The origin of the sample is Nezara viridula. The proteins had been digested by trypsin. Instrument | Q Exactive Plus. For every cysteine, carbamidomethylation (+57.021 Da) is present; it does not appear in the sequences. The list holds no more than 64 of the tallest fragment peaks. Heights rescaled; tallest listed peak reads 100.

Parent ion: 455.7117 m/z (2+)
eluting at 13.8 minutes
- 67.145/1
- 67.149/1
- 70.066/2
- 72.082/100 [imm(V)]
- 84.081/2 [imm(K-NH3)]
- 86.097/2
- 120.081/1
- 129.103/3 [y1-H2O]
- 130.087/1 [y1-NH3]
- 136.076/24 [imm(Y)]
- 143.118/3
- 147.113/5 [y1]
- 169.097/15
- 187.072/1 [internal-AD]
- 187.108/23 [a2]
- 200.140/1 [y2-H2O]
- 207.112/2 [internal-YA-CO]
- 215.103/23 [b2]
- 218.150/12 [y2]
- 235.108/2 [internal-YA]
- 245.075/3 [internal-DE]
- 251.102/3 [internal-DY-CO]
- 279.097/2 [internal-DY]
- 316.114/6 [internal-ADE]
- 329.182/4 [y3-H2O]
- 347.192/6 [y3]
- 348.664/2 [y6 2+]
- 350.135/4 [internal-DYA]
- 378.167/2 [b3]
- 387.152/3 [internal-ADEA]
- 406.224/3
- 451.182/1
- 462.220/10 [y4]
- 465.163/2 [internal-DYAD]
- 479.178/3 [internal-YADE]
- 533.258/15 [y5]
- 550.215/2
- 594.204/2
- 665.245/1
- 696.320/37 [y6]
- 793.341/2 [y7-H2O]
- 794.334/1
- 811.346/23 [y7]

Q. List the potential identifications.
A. VDYADEAK - 99%

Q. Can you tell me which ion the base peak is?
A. m/z 72.082, ion imm(V), the immonium ion of valine.

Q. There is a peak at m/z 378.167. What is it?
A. Assignment for m/z 378.167: b3, i.e. the first 3 residues (VDY), charge 1+.

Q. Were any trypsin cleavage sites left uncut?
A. No missed cleavages.